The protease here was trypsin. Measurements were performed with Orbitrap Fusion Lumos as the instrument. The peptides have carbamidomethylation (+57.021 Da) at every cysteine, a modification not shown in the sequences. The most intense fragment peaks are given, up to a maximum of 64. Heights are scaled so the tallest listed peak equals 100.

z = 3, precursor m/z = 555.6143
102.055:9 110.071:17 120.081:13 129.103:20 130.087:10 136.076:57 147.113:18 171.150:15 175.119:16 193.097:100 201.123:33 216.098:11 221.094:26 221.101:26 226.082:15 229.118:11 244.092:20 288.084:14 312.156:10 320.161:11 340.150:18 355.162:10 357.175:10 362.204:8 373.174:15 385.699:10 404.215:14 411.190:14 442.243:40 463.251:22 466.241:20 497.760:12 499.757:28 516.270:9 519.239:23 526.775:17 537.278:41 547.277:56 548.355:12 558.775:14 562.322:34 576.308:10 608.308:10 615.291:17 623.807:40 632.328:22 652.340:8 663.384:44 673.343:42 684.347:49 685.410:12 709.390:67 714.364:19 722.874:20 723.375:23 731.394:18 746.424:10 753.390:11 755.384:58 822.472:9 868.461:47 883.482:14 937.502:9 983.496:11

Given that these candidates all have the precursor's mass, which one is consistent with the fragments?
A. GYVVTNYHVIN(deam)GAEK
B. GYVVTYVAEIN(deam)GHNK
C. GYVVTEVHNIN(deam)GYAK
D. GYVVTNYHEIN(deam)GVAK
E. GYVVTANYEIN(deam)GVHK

A
In terms of matched b and y ions, the counts are 12 for A, 6 for B, 6 for C, 9 for D and 6 for E.

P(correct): 0.99
Identified fragments: 147.113 is y1; 404.215 is y4; 519.239 is y5; 632.328 is y6; 731.394 is y7; 868.461 is y8; 516.270 is y9 2+; 623.807 is y11 2+; 673.343 is y12 2+; 722.874 is y13 2+; 221.094 is b2; 320.161 is b3; 129.103 is y1-H2O; 130.087 is y1-NH3; 615.291 is y6-NH3; 714.364 is y7-NH3; 193.097 is a2; 244.092 is N(deam)GA internal; 357.175 is IN(deam)GA internal; 102.055 is immonium E; 110.071 is immonium H; 136.076 is immonium Y; 723.375 is y13 2+ iso1